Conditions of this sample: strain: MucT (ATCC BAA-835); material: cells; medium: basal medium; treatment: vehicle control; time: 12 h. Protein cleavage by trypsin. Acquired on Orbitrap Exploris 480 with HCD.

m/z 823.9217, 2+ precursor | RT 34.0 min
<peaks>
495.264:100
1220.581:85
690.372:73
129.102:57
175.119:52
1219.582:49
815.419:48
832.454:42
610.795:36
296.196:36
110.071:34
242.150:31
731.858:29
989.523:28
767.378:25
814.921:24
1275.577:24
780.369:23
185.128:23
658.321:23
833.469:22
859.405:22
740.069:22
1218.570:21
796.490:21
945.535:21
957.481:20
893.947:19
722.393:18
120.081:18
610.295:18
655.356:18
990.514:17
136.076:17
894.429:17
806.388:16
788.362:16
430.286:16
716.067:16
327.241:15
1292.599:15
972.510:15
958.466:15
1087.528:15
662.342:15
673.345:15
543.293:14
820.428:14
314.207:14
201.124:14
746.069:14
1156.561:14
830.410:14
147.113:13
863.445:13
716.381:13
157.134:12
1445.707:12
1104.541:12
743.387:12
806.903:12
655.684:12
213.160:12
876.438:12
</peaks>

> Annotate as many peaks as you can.
157.13 a2, 175.12 y1, 185.13 b2, 242.15 b3, 430.29 y3, 495.26 y8^2, 543.29 b6, 658.32 b7, 673.35 y5-NH3, 690.37 y5, 731.86 y13^2, 767.38 y14^2, 788.36 y6-NH3, 814.92 precursor-H2O^2, 815.42 precursor-NH3^2, 859.41 y7-NH3, 876.44 y7, 957.48 b10, 972.51 y8-NH3, 989.52 y8, 1087.53 y9-NH3, 1104.54 y9, 1218.57 y10-NH3, 1275.58 y11-NH3, 1292.60 y11, 1445.71 y13-NH3

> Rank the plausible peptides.
IAGLGMDLADMERVR, very high, 99%

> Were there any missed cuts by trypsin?
1, namely after R13.

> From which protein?
Holo-[acyl-carrier-protein] synthase (acpS, B2URE8), residues 4 to 18.